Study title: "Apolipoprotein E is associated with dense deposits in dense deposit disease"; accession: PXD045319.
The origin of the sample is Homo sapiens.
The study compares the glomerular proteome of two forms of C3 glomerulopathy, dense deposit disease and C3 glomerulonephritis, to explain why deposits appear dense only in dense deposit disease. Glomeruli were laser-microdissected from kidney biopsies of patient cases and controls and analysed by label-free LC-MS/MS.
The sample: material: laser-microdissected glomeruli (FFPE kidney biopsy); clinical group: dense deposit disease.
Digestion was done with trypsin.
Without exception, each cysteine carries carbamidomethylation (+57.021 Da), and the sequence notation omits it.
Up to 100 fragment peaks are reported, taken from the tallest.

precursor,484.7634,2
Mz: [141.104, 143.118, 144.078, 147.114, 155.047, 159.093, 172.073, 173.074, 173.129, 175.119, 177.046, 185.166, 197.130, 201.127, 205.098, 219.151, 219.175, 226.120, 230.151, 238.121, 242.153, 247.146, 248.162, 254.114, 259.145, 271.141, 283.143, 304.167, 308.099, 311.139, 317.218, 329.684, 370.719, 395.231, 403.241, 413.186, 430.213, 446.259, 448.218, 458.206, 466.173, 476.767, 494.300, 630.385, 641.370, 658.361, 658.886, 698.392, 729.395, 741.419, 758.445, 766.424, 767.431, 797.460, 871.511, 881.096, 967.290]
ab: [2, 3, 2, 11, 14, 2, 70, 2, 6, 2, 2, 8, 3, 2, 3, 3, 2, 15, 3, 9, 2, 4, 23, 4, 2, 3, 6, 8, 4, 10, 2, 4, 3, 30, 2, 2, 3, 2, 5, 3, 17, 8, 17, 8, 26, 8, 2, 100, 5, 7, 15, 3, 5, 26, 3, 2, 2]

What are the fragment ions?
147.114 is y1 +K | 248.162 is y2 +T | 395.231 is y3 +F | 494.300 is y4 +V | 641.370 is y5 +F | 698.392 is y6 +G | 797.460 is y7 +V | 172.073 is b2 +GN | 271.141 is b3 +V | 230.151 is y2-H2O | 155.047 is b2-NH3 | 254.114 is b3-NH3 | 311.139 is b4-NH3 | 458.206 is b5-NH3 | 144.078 is a2 | 205.098 is int GF | 219.151 is int FV-CO | 247.146 is int FV | 304.167 is int VGF | 173.074 is b2 13C

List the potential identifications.
GNVGFVFTK (99%)

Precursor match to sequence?
The m/z calculates to 484.7636, so the error is -0.5 ppm.

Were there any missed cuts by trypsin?
It has none.

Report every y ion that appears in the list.
y1, y2, y3, y4, y5, y6 and y7.